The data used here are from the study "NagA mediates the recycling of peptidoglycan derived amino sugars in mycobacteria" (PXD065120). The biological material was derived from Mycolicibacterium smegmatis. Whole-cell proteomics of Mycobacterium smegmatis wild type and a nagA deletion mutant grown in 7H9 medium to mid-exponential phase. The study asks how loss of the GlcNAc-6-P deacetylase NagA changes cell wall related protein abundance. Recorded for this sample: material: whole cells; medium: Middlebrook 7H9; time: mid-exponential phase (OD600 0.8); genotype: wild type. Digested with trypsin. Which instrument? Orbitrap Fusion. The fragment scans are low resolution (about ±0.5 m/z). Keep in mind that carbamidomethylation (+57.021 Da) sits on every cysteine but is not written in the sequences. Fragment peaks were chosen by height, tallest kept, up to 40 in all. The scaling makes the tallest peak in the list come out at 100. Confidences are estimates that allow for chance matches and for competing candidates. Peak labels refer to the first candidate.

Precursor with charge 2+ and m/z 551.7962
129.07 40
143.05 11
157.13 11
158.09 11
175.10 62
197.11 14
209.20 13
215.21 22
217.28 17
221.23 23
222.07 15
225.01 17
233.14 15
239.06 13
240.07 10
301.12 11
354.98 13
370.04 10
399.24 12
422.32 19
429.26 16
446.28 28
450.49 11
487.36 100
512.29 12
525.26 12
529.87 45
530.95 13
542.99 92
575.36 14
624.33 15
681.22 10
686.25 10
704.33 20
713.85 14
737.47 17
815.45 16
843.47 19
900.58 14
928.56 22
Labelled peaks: 157.13 [y1-H2O], 175.10 [y1], 215.21 [a2], 399.24 [b3], 429.26 [y4-NH3], 446.28 [y4], 487.36 [y8++], 542.99 [precursor-H2O++], 575.36 [y5], 704.33 [y6], 815.45 [b7], 843.47 [y7-NH3], 928.56 [b8]
Best hit: ELREETGLR
Estimated probability: 0.99
Runners-up: none found
Molecular formula: C45H79N15O17
Monoisotopic mass: 1101.5778 Da
Precursor error: +0.0 ppm
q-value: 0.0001